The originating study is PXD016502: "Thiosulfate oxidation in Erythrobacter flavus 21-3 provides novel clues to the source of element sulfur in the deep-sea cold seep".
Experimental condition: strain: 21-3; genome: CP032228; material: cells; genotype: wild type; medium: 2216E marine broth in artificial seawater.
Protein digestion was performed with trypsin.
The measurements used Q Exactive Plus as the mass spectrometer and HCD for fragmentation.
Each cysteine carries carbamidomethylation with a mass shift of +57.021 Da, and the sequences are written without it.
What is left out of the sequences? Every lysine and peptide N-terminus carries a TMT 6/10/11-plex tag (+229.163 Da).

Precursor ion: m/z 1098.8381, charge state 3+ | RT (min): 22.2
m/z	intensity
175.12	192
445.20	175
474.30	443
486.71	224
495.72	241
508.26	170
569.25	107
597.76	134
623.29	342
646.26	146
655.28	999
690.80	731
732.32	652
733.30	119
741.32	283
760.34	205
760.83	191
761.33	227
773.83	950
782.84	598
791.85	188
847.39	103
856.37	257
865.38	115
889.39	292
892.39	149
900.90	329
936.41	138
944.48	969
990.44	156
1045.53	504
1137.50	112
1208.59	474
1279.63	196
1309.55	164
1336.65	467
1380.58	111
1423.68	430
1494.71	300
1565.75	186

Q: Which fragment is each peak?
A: 175.12 = y1 +R | 474.30 = y4 +TVV | 944.48 = y9 | 1045.53 = y10 +T | 1208.59 = y11 +Y | 1279.63 = y12 +A | 1336.65 = y13 +G | 1423.68 = y14 +S | 1494.71 = y15 +A | 1565.75 = y16 +A | 508.26 = b2 +YD | 623.29 = b3 +D | 760.34 = b4 +H | 889.39 = b5 +E | 445.20 = b5^2 | 990.44 = b6 +T | 495.72 = b6^2 | 1137.50 = b7 +F | 569.25 = b7^2 | 597.76 = b8^2 +G | 1309.55 = b9 +D | 655.28 = b9^2 | 1380.58 = b10 +A | 690.80 = b10^2 | 741.32 = b11^2 +T | 791.85 = b12^2 +T | 865.38 = b13^2 +F | 900.90 = b14^2 +A | 936.41 = b15^2 +A | 486.71 = b6-18^2 | 732.32 = b11-18^2 | 782.84 = b12-18^2 | 856.37 = b13-18^2

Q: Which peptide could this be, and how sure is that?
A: YDDHETFGDATTFAASGAYTPNSGDTVVR
Confidence: very strong, 99%
Lower-ranked matches: nothing close

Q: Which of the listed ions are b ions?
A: b2, b3, b4, b5, b6, b7, b8, b9, b10, b11, b12, b13, b14 and b15.